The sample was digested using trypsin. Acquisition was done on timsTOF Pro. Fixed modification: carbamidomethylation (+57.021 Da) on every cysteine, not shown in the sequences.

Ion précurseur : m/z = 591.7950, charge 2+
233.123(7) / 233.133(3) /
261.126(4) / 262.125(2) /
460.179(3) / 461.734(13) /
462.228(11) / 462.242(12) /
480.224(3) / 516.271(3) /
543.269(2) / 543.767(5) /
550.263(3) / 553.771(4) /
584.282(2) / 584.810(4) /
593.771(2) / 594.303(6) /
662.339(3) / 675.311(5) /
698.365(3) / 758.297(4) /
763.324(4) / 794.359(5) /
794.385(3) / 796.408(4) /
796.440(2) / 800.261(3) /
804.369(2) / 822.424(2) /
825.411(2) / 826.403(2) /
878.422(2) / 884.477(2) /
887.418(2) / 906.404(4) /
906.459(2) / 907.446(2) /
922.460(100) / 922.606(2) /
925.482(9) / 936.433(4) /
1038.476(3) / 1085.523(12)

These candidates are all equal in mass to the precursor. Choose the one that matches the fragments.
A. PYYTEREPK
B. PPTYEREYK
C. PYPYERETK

PYPYERETK, option C.

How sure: 95%
Ion assignments:
233.133,a2
261.126,b2
461.734,y7(2+)
516.271,y4-17
543.269,y8(2+)
662.339,y5
675.311,int. PYERE
825.411,y6
922.460,y7
1085.523,y8